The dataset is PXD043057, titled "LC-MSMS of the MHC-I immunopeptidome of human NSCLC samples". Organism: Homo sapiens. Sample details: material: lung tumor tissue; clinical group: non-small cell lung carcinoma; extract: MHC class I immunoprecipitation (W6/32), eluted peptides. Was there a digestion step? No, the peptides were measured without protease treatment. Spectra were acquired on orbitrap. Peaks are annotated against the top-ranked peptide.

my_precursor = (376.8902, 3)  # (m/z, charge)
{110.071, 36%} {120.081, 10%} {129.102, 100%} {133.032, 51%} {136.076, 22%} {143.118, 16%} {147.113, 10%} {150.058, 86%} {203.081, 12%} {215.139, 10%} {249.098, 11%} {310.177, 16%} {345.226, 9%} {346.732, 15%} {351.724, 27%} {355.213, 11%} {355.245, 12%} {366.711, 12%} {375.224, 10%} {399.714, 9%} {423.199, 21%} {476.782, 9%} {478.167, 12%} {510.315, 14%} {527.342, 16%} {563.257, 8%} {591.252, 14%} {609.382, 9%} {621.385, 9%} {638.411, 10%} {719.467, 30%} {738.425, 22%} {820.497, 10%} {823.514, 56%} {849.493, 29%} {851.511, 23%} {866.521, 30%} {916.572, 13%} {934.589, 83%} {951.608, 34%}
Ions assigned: 120.08 = b2-H2O++; 150.06 = y1; 310.18 = y5++; 510.32 = b4; 621.39 = b5-NH3; 638.41 = b5; 719.47 = b6-H2O; 849.49 = b7-NH3; 866.52 = b7
Leading candidate: KQRPKVELM (confidence 0.99)
Modifications: none | Chemical formula: C49H89N15O13S | Precursor error: +0.2 ppm | Intensity explained: 25% | Protein match: Protein flightless-1 homolog (FLII, Q13045)